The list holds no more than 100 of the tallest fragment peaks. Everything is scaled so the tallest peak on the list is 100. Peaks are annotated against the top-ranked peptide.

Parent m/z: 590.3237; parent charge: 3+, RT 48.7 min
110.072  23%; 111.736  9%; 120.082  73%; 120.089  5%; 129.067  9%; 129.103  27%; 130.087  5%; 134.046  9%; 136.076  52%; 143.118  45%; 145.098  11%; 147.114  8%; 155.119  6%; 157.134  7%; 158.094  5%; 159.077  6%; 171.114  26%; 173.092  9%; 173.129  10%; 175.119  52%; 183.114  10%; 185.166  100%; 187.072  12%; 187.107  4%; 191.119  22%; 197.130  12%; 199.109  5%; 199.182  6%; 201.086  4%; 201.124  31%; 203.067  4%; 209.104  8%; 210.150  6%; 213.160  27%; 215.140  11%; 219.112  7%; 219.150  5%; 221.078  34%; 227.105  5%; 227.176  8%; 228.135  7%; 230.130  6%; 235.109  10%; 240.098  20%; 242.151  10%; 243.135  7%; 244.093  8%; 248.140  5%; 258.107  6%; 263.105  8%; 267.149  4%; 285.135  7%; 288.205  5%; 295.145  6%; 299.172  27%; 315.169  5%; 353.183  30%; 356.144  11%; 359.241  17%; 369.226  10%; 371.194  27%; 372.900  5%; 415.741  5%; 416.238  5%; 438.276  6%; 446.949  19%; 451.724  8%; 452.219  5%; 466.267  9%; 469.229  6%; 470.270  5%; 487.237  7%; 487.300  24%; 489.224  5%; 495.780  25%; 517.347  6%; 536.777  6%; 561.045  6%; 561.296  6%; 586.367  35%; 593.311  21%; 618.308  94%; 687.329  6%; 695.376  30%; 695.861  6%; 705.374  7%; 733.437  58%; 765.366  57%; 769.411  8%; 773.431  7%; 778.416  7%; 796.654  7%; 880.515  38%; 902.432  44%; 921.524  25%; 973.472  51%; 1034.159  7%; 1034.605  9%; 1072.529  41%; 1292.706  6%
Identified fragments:
y_1: 175.119
y_5: 618.308
y_6: 765.366
y_7: 902.432
y_7(2+): 451.724
y_8: 973.472
y_8(2+): 487.237
y_9: 1072.529
y_9(2+): 536.777
y_10(2+): 593.311
y_13(2+): 778.416
b_2: 213.160
b_4: 470.270
y_1-17: 158.094
y_12-17(2+): 705.374
y_13-18(2+): 769.411
a_2: 185.166
int(LEQ-18): 353.183
int(LEQ): 371.194
imm(H): 110.072
imm(F): 120.082
Peptide call: VLEQLIVAHFPMQSR at M+1, 0.85
Modifications: none | Formula: C80H130N22O21S | Intensity explained: 41% | Bonds covered: 9 of 14 | Protein match: DNA-dependent protein kinase catalytic subunit (PRKDC, P78527) | Position in protein: 1713-1727 | Organism: Homo sapiens | Order taken from the database: V1-L2, E3-Q4, P11-S14

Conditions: The biological material was derived from Homo sapiens. The digestion used trypsin. Peptides were fragmented with HCD.